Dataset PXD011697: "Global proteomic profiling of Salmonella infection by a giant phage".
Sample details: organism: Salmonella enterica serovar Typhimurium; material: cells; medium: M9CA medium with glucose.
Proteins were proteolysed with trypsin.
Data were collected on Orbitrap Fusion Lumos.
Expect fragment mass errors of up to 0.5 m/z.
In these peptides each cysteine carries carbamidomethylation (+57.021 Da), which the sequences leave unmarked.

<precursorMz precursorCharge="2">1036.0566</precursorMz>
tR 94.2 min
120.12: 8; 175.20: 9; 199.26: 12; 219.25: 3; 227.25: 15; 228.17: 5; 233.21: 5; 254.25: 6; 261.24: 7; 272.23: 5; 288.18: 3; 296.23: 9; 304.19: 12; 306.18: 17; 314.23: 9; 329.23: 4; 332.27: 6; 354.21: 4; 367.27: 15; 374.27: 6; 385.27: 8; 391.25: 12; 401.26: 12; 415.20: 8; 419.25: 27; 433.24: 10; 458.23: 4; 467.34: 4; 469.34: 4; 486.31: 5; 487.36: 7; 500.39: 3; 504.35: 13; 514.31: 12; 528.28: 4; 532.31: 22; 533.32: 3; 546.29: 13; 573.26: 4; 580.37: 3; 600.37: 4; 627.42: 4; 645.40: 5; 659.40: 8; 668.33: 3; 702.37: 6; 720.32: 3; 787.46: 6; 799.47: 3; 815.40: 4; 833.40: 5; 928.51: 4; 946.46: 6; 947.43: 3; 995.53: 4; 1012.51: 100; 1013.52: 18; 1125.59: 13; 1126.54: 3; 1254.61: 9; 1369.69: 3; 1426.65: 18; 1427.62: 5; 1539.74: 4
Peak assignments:
1012.51 y8
532.31 b5
1013.52 y8 M+1
1426.65 y12
367.27 b4-H2O
227.25 b2
1125.59 y9
546.29 y4
504.35 a5
514.31 b5-H2O
199.26 a2
304.19 y2
433.24 y3
175.20 y1
296.23 b3-H2O
314.23 b3
1254.61 y10
415.20 y3-H2O
385.27 b4
659.40 y5
120.12 immonium F
702.37 b7
787.46 y6
946.46 b9
645.40 b6
1427.62 y12 M+1
995.53 y8-NH3
1539.74 y13
528.28 y4-H2O
627.42 b6-H2O
928.51 b9-H2O
533.32 b5 M+1
1369.69 y11
1126.54 y9 M+1
947.43 b9 M+1
799.47 b8-H2O
Peptide call: ILSAFIGDEIPQQILEER, probability 0.99
Modifications: none | Molecular formula: C93H151N23O30 | Matched intensity: 70%